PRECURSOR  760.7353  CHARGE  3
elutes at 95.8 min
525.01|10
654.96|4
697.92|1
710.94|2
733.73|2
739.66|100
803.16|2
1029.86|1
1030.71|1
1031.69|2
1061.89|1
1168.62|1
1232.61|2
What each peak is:
| m/z | ion |
|---|---|
| 525.01 | y10(2+) |
| 654.96 | y17(3+) |
| 803.16 | y16(2+) |
| 1232.61 | b9 |
Shortlist:
1. (ac)-M(ox)EK(tmt)PAASTEPQGPRPALGR | 60%
2. anything else | 40%

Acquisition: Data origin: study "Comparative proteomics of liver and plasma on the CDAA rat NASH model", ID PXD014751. Sample organism: Rattus norvegicus. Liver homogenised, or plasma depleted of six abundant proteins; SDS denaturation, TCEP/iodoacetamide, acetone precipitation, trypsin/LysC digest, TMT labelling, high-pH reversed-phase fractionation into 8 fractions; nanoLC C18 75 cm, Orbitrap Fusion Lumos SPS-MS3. Sample details: strain: Han Wistar (RjHan:WI); time: 12 weeks on diet; diet: CDAA and CSAA animals mixed in one TMT plex. For digestion, trypsin was used. The instrument in this experiment was Orbitrap Fusion Lumos; ions were fragmented by CID. MS2 resolution: low (0.5 m/z tolerance).